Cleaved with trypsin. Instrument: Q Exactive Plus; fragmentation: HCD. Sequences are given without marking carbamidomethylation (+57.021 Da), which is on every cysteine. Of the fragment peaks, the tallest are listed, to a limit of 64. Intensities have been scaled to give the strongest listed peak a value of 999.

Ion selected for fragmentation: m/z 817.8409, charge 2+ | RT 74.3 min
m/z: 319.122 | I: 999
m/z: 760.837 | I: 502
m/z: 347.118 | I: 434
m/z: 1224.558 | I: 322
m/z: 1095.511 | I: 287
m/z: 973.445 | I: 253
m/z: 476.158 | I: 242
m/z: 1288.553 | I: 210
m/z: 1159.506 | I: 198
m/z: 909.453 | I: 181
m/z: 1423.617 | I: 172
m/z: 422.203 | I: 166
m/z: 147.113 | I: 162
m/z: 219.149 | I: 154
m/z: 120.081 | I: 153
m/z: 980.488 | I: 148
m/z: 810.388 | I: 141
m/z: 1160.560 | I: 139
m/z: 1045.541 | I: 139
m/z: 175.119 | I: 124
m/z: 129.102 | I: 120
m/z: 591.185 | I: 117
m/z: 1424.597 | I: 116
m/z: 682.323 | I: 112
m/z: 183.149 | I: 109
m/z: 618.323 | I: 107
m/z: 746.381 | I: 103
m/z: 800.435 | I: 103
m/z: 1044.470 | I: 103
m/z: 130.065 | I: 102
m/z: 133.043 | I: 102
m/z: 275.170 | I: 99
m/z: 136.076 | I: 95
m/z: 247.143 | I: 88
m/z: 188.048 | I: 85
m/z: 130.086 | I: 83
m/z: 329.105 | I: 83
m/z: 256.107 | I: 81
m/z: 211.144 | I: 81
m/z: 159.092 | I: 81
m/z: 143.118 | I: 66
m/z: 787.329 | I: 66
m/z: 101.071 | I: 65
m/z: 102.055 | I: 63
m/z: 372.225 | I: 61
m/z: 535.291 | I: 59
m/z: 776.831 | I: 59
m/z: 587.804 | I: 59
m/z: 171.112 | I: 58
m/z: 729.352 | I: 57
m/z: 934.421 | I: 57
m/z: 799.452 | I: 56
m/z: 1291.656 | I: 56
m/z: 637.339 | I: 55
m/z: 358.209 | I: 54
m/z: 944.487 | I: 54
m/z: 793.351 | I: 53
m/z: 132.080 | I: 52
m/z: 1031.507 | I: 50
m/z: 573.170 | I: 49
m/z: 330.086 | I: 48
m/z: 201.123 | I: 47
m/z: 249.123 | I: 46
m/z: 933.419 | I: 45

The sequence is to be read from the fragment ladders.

Neutral mass 1633.667 Da (precursor m/z 817.8409, 2+).

y series, C-terminal residue first, counted from water plus a proton (19.018):
y1 147.113: +128.095 = K
y ion 275.170: +128.057 = possibly Q, or A + G
y ion 422.203: +147.033 = M(+15.99)
y ion 535.291: +113.088 = L/I
y ion 682.323: +147.032 = M(+15.99)
y ion 810.388: +128.065 = Q
y ion 973.445: +163.057 = Y
y ion 1044.470: +71.025 = A
y ion 1159.506: +115.036 = D
y ion 1288.553: +129.047 = E
Last y ion to whole peptide (MH+): 346.12 = possibly C(+57.02) + W

b series (read from the N-terminus; start 1.007, a proton):
b2 347.118: +346.111 = possibly C(+57.02) + W
b3 476.158: +129.040 = E
b4 591.185: +115.027 = D

That gives (346.111 Da)EDAYQM(ox)LM(ox)(128.057 Da)K; these steps do not settle the rest. L stands for leucine or isoleucine, which have the same mass.

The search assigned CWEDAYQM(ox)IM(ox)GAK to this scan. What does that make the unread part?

346.111: C(cam)W, 346.110 by calculation
128.057: GA, 128.059 by calculation
The peptide's calculated mass is 1633.657 Da.

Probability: 90%
Annotated peaks: y1 (147.113); y3 (275.170); y4 (422.203); y5 (535.291); y6 (682.323); y7 (810.388); y8 (973.445); y9 (1044.470); y10 (1159.506); y11 (1288.553); b2 (347.118); b3 (476.158); b4 (591.185); y1-H2O (129.102); y1-NH3 (130.086); y2-NH3 (201.123); y4-CH4SO (358.209); y6-CH4SO (618.323); y7-CH4SO (746.381); y7-NH3 (793.351); y8-CH4SO (909.453); y9-CH4SO (980.488); y10-CH4SO (1095.511); y11-CH4SO (1224.558); b2-H2O (329.105); b4-H2O (573.170); a1 (133.043); a2 (319.122); Q immonium (101.071); E immonium (102.055); Y immonium (136.076); W immonium (159.092)